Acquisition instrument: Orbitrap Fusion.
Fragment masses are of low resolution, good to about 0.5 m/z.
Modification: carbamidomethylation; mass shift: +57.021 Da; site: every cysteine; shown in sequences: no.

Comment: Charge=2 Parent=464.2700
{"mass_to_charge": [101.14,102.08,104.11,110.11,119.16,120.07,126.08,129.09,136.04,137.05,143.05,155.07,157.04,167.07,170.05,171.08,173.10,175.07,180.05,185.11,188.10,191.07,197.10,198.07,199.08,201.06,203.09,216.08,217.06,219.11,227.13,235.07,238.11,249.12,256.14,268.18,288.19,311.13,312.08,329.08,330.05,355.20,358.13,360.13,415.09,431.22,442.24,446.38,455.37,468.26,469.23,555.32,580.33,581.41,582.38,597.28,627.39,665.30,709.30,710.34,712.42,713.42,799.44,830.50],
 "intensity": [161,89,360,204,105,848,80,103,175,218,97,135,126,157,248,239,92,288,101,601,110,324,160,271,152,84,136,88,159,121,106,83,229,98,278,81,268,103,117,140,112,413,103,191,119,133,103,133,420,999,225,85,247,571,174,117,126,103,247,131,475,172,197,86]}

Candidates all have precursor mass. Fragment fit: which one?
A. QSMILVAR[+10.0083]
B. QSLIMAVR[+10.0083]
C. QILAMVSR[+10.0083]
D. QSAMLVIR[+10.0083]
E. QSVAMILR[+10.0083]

A fits best.

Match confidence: firm, 99%
Ions assigned: 185.11 -> y1 +R[+10.0083] | 256.14 -> y2 +A | 355.20 -> y3 +V | 468.26 -> y4 +L | 581.41 -> y5 +I | 712.42 -> y6 +M | 799.44 -> y7 +S | 216.08 -> b2 +QS | 167.07 -> y1-H2O | 238.11 -> y2-H2O | 198.07 -> b2-H2O | 329.08 -> b3-H2O | 442.24 -> b4-H2O | 555.32 -> b5-H2O | 101.14 -> a1 | 188.10 -> a2 | 455.37 -> p-H2O^2 | 104.11 -> imm. M | 469.23 -> y4 iso1 | 582.38 -> y5 iso1 | 713.42 -> y6 iso1